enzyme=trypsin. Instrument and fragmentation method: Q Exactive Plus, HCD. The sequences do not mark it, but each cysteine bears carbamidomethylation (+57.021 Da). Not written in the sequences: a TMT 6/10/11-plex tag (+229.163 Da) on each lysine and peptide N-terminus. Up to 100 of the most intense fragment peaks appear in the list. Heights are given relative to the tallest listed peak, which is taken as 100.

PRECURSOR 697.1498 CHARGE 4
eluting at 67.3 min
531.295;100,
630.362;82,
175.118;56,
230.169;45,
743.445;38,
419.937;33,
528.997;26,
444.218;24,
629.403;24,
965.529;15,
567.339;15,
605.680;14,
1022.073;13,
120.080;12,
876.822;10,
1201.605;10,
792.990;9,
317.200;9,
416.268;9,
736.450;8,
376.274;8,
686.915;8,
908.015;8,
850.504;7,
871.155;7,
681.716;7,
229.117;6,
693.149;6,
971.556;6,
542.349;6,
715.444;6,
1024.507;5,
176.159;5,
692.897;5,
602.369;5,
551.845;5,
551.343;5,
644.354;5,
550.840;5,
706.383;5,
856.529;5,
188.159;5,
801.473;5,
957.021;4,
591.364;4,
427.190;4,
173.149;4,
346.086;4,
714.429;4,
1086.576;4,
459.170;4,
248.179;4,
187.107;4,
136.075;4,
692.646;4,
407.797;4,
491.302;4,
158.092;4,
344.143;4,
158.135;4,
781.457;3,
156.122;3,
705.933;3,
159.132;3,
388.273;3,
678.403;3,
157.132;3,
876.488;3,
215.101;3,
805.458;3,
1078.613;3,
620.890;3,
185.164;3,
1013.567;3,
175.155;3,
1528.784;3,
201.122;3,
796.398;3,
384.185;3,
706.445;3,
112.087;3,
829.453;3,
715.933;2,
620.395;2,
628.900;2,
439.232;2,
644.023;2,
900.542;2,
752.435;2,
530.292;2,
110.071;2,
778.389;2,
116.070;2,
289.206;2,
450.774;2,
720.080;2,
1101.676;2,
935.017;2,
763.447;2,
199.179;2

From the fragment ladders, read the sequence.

For the precursor at m/z 697.1498 in charge state 4+, the neutral mass is 2784.570 Da.

y series, reading in from the C-terminus, initial value water plus a proton (19.018):
y1 175.118: +156.100 = R
y(n) 444.218: +269.100 = a gap of unknown composition
y(n) 801.473: +357.255 = K(+229.16)
y(n) 900.542: +99.069 = V
Subtracting the last y ion from MH+: 1885.04 = a gap of unknown composition

The b ions, taken from the N-terminus, build up from a proton (1.007):
b1 317.200: +316.193 = S with the terminal +229.16
b2 416.268: +99.068 = V
b3 531.295: +115.027 = D
b4 630.362: +99.067 = V
b5 743.445: +113.083 = L/I
b6 856.529: +113.084 = L/I
b7 971.556: +115.027 = D
b8 1086.576: +115.020 = D
b9 1201.605: +115.029 = D
b(n) 1528.784: +327.179 = a gap of unknown composition

From b 1528.784, y 900.542 and the neutral mass: 357.26 = K(+229.16)

What the steps support is SVDVLLDDD<327.179>KVK<269.100>R; they leave the rest open. L stands for leucine or isoleucine, which have the same mass.

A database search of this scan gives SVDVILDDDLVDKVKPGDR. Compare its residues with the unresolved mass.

Gap 327.179 -> LVD (327.179)
Gap 269.100 -> PGD (269.101)
Whole peptide: calculated 2784.584 Da, measured 2784.570.

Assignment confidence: very high
Ion assignments:
* 112.087 = immonium R-17
* 158.092 = y1-17
* 175.118 = y1
* 187.107 = int. VD-28
* 201.122 = int. LD-28
* 215.101 = int. VD
* 229.117 = int. LD
* 230.169 = whole tag
* 289.206 = a1
* 317.200 = b1
* 344.143 = int. LDD
* 346.086 = int. DDD
* 388.273 = a2
* 416.268 = b2
* 419.937 = y7^3
* 427.190 = y4-17
* 444.218 = y4
* 450.774 = y6^2
* 459.170 = int. LDDD
* 491.302 = y9^3
* 528.997 = y10^3
* 531.295 = b3
* 567.339 = y11^3
* 602.369 = a4
* 605.680 = y12^3
* 620.395 = y7-18^2
* 620.890 = y7-17^2
* 629.403 = y7^2
* 630.362 = b4
* 644.023 = y13^3
* 644.354 = y13^3 isotope
* 678.403 = y8-17^2
* 681.716 = y14^3
* 686.915 = y8^2
* 692.646 = precursor-18^4
* 692.897 = precursor-17^4
* 693.149 = precursor-17^4 isotope
* 736.450 = y9^2
* 743.445 = b5
* 752.435 = y16^3
* 781.457 = b15^3
* 792.990 = y10^2
* 801.473 = y5
* 850.504 = y11^2
* 856.529 = b6
* 871.155 = b18^3
* 900.542 = y6
* 908.015 = y12^2
* 935.017 = b13-17^2
* 957.021 = y13-17^2
* 965.529 = y13^2
* 971.556 = b7
* 1013.567 = y14-17^2
* 1022.073 = y14^2
* 1078.613 = y15^2
* 1086.576 = b8
* 1201.605 = b9
* 1528.784 = b12